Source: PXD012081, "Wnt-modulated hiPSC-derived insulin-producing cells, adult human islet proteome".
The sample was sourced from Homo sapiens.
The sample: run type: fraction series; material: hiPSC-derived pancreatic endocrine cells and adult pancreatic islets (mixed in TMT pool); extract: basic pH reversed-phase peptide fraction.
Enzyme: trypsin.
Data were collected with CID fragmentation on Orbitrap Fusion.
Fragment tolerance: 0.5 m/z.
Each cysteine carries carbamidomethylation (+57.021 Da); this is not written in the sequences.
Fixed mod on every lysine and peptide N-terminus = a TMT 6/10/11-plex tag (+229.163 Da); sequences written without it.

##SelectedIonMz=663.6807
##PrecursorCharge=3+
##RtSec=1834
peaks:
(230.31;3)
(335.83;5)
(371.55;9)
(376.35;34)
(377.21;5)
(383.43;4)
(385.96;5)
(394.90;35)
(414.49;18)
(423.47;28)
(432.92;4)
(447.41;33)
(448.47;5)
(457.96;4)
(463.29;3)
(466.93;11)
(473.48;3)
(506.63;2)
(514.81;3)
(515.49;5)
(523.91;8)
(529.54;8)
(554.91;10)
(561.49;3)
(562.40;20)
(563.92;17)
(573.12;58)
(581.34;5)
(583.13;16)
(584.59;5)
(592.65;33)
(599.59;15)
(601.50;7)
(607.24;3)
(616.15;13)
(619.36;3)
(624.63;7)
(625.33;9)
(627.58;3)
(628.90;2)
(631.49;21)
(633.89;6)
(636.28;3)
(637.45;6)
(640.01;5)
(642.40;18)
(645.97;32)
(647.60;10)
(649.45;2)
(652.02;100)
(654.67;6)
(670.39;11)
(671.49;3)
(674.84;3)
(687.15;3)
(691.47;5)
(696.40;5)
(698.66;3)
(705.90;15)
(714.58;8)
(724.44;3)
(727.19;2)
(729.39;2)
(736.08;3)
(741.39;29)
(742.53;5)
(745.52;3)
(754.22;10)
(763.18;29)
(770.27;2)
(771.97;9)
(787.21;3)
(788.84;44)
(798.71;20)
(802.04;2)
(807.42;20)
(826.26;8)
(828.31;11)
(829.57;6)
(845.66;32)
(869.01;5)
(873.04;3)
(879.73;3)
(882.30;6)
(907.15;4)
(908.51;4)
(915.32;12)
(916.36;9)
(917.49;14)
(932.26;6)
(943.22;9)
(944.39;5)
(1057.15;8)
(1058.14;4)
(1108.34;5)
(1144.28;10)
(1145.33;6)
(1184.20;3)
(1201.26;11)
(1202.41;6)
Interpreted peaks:
376.35,y1 +K
447.41,y2 +A
562.40,y3 +D
691.47,y4 +E
394.90,y5++ +P
845.66,y6 +G
423.47,y6++
466.93,y7++ +S
523.91,y8++ +N
788.84,y14++
414.49,b2 +AL
599.59,b4 +GQ
670.39,b5 +A
741.39,b6 +A
371.55,b6++
529.54,b9++ +SDN
573.12,b10++ +S
771.97,b14++
807.42,b15++ +A
616.15,y10-H2O++
563.92,b10-H2O++
592.65,b11-H2O++
763.18,b14-H2O++
798.71,b15-H2O++
377.21,y1 13C
448.47,y2 13C
671.49,b5 13C
742.53,b6 13C
Leading candidate: ALGQAASDNSGPEDAK - 99%
Share of listed intensity explained: 51% | Bond coverage: 12 of 15 | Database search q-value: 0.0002 | Observed mass: 1988.020 Da | Residues the ladder does not order: A1-L2, G3-Q4, S7-D8